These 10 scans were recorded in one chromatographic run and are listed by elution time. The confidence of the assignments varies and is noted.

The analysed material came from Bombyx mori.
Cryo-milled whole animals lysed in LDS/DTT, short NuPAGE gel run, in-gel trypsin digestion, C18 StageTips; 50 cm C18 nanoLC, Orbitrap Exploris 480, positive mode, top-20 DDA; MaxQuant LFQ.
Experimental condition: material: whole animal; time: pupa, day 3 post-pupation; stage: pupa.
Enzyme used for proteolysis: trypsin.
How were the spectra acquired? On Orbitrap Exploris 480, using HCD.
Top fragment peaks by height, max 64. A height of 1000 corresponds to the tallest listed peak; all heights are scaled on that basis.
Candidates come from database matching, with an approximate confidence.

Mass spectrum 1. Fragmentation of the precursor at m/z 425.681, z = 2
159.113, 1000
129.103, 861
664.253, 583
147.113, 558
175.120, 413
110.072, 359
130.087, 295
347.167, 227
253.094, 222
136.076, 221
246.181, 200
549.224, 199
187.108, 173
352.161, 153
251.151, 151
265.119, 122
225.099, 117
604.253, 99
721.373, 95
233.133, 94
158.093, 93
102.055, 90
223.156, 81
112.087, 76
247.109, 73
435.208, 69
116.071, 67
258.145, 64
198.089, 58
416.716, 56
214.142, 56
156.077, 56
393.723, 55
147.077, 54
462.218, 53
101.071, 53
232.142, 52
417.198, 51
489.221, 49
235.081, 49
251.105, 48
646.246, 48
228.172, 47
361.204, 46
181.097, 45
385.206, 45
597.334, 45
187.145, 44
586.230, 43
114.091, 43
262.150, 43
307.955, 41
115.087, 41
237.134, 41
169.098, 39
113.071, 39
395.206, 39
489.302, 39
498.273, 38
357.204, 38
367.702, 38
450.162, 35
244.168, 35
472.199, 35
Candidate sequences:
1. SVDSDGDR: 0.50
2. another sequence or form: 0.50
Labelled peaks:
175.120  y1
347.167  y3
549.224  y5
664.253  y6
187.108  b2
158.093  y1-NH3
646.246  y6-H2O
169.098  b2-H2O
159.113  a2
112.087  imm R-NH3

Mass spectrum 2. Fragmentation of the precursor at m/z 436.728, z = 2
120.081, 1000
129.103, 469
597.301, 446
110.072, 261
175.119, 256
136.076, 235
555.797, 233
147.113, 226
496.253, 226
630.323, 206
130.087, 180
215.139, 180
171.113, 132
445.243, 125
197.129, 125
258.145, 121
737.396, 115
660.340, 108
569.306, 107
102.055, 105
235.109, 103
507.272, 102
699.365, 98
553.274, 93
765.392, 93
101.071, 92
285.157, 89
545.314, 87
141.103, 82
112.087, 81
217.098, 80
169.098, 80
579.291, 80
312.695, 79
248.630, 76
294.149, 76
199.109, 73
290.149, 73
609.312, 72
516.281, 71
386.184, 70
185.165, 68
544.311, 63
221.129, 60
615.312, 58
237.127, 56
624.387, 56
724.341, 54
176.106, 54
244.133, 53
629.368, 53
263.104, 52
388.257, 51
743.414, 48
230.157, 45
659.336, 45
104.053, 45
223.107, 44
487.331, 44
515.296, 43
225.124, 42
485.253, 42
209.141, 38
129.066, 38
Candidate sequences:
1. ELDRTPAA: 0.80
2. another sequence or form: 0.20
Labelled peaks:
258.145  y3
515.296  y5
630.323  y6
743.414  y7
615.312  b5
225.124  b2-H2O
496.253  b4-H2O
248.630  b4-H2O²⁺
597.301  b5-H2O
765.392  b7-H2O
102.055  a1
215.139  a2
112.087  imm R-NH3

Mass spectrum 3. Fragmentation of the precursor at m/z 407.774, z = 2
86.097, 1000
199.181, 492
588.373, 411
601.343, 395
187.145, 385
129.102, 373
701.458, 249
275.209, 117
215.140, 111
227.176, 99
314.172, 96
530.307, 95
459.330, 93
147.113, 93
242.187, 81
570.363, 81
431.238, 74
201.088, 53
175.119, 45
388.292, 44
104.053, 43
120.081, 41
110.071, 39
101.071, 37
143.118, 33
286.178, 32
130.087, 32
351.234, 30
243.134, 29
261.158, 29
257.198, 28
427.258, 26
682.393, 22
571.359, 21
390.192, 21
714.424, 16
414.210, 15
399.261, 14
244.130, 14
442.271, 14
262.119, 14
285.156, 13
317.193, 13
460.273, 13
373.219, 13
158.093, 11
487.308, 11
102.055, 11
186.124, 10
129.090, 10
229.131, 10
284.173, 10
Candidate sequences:
1. IIEALKK: 0.95
Modifications: none | Elemental formula: C38H71N9O10 | Calculated mass: 813.5324 Da | Explained intensity: 69% | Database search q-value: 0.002
Labelled peaks:
147.113  y1
275.209  y2
388.292  y3
459.330  y4
588.373  y5
701.458  y6
351.234  y6²⁺
227.176  b2
427.258  b4
129.102  y1-H2O
130.087  y1-NH3
257.198  y2-H2O
570.363  y5-H2O
286.178  y5-NH3²⁺
199.181  a2
399.261  parent-NH3²⁺
201.088  int EA
242.187  int LK
243.134  int IE
314.172  int IEA
442.271  int EALK
86.097  imm L/I
102.055  imm E
Likely interfering peptide: TLAVNAAR, charge 2, m/z 408.24; its peaks: y1 175.119, b2 215.140, y3 317.193, y4 431.238, y5 530.307, y6 601.343, y7 714.424

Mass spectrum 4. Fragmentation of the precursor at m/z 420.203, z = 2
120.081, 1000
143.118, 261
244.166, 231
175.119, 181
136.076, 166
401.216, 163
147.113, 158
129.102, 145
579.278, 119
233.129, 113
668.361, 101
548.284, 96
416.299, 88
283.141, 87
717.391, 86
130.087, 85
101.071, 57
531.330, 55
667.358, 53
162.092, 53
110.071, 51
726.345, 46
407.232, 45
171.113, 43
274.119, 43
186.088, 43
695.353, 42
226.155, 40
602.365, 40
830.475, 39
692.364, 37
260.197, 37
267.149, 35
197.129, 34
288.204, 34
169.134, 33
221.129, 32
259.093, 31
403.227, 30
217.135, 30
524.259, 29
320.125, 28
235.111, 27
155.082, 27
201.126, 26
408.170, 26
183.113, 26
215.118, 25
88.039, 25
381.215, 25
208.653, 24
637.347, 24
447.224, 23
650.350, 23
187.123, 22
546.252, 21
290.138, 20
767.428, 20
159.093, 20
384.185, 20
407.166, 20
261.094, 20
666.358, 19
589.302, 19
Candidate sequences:
1. [Acetyl]-AFGDYPK: 0.85
2. another sequence or form: 0.15
Modifications: acetylation on the N-terminus | Elemental formula: C40H54N8O12 | Calculated mass: 838.3861 Da | Explained intensity: 48% | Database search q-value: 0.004 | Protein match: Mitochondrial ATP synthase F chain (A0A8R2AQH8)
Labelled peaks:
147.113  y1
244.166  y2
407.232  y3
579.278  y5
726.345  y6
129.102  y1-H2O
130.087  y1-NH3
226.155  y2-H2O
233.129  a2
320.125  int FGD
88.039  imm D
120.081  imm F
136.076  imm Y

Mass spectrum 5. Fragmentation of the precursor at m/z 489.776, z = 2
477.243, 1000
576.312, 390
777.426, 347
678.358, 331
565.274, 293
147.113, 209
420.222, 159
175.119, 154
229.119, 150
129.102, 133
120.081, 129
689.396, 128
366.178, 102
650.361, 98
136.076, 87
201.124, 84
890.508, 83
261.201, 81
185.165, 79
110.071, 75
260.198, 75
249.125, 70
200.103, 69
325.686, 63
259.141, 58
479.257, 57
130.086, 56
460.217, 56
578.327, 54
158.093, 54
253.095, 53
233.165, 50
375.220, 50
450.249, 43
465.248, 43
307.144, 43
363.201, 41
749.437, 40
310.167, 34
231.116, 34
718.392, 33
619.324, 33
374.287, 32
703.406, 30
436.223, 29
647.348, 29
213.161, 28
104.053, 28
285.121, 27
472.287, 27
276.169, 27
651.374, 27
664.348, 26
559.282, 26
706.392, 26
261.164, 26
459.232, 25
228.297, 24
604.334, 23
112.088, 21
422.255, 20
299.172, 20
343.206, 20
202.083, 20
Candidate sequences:
1. IFVAQIC[Carbamidomethyl]K: 0.70
2. another sequence or form: 0.30
Labelled peaks:
147.113  y1
307.144  y2
619.324  y5
310.167  y5²⁺
718.392  y6
261.164  b2
129.102  y1-H2O
130.086  y1-NH3
233.165  a2
120.081  imm F

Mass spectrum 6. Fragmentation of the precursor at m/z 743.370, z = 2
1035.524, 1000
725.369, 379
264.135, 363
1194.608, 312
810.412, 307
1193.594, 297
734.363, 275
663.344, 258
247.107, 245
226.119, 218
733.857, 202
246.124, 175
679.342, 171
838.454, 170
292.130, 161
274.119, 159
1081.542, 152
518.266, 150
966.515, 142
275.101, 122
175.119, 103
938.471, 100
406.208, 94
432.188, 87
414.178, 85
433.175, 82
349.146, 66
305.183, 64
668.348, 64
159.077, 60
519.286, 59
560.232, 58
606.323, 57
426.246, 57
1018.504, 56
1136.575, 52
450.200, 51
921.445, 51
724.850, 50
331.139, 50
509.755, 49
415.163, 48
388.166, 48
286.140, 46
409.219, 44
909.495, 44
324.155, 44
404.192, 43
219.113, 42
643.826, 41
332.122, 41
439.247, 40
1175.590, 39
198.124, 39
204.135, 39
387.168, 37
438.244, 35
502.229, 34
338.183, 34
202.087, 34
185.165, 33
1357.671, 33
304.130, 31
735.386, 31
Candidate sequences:
1. QYLDGALGGGGAPGPR: 0.90
Modifications: none | Elemental formula: C64H100N20O21 | Calculated mass: 1484.7372 Da | Explained intensity: 37% | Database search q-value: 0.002
Labelled peaks:
175.119  y1
426.246  y4
668.348  y8
725.369  y9
838.454  y10
909.495  y11
966.515  y12
1081.542  y13
679.342  y15²⁺
292.130  b2
409.219  y4-NH3
274.119  b2-H2O
275.101  b2-NH3
502.229  b4-H2O
560.232  b5-NH3
264.135  a2
734.363  parent-H2O²⁺
226.119  int GAP
286.140  int LDG
Likely interfering peptide: QYGTPQFGSLGSSR, charge 2, m/z 742.86; its peaks: y4 406.208, b4 450.200, y5 519.286, y6 606.323, y7 663.344, y8 810.412, y9 938.471, y10 1035.524, y11 1136.575, y12 1193.594

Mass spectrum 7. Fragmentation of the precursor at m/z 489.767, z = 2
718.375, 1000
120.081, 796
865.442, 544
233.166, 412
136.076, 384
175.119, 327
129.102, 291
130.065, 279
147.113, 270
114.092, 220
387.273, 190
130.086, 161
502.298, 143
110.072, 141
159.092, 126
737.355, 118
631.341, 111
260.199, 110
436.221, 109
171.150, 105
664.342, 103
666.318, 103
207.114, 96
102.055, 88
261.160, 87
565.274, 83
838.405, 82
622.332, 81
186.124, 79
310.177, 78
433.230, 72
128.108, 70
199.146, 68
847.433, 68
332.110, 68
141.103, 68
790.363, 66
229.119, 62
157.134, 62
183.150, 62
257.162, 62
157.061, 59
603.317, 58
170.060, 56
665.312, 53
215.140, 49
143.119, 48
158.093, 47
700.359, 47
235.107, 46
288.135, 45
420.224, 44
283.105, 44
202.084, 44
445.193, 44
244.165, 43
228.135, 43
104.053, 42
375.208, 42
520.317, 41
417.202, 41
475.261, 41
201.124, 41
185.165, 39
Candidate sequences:
1. IFSEDIVR: 0.95
Modifications: none | Elemental formula: C44H71N11O14 | Calculated mass: 977.5182 Da | Explained intensity: 51% | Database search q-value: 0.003 | Protein match: DNA-directed RNA polymerase subunit (A0A8R2C890)
Labelled peaks:
175.119  y1
387.273  y3
502.298  y4
631.341  y5
718.375  y6
865.442  y7
433.230  y7²⁺
261.160  b2
158.093  y1-NH3
257.162  y2-NH3
700.359  y6-H2O
847.433  y7-H2O
233.166  a2
201.124  int DI-CO
207.114  int FS-CO
229.119  int DI
235.107  int FS
332.110  int SED
445.193  int SEDI
102.055  imm E
120.081  imm F

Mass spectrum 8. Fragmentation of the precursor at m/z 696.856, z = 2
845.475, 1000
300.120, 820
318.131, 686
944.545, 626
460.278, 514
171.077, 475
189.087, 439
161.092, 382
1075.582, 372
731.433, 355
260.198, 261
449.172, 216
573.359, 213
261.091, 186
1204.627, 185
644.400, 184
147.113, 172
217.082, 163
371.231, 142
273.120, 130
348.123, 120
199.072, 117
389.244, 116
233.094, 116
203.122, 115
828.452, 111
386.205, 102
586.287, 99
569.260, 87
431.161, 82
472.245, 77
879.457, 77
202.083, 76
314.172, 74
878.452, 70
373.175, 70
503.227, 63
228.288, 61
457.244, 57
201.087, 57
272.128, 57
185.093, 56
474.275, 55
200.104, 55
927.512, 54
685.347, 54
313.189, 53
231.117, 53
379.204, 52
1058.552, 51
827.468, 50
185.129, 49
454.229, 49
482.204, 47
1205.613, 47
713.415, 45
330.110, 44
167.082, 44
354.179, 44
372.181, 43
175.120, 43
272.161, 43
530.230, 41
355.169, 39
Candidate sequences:
1. TSNQLEM[Oxidation]LALEK: 0.40
2. another sequence or form: 0.60
Labelled peaks:
147.113  y1
389.244  y3
460.278  y4
573.359  y5
1204.627  y10
189.087  b2
371.231  y3-H2O
171.077  b2-H2O
161.092  a2
314.172  int ALE

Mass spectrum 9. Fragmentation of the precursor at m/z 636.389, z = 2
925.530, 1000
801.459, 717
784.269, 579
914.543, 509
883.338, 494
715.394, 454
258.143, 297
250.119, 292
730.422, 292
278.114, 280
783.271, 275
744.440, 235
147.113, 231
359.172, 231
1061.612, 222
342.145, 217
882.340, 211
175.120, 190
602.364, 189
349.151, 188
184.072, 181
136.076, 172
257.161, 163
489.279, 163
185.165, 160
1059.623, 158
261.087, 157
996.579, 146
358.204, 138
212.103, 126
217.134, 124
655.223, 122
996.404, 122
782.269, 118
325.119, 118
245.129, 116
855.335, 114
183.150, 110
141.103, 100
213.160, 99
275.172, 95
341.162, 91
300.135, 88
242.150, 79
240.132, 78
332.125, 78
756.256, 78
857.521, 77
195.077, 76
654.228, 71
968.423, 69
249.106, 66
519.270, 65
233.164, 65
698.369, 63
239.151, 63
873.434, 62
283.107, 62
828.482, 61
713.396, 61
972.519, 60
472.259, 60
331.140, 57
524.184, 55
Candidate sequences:
1. VITTLGSGLVGVR: 0.55
2. another sequence or form: 0.45
Labelled peaks:
175.120  y1
744.440  y8
857.521  y9
1059.623  y11
213.160  b2
257.161  y2-NH3
185.165  a2
Likely interfering peptide: NYAPLPVALC[Carbamidomethyl]R, charge 2, m/z 637.34; its peaks: b2 278.114, b3 349.151, y4 519.270, y6 715.394, y7 828.482, y8 925.530

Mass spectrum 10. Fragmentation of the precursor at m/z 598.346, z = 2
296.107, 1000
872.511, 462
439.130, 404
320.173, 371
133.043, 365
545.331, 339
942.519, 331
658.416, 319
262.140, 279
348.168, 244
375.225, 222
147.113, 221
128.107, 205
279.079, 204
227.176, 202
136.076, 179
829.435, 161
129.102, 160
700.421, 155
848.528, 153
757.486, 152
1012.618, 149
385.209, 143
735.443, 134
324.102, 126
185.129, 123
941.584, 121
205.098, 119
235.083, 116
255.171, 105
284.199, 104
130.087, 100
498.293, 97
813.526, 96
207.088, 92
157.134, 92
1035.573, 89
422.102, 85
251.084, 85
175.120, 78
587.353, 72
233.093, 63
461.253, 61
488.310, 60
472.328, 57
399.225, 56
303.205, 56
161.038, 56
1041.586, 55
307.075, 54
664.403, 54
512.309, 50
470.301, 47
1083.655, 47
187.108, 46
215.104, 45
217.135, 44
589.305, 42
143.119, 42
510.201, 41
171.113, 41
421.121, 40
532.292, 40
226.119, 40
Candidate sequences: not identified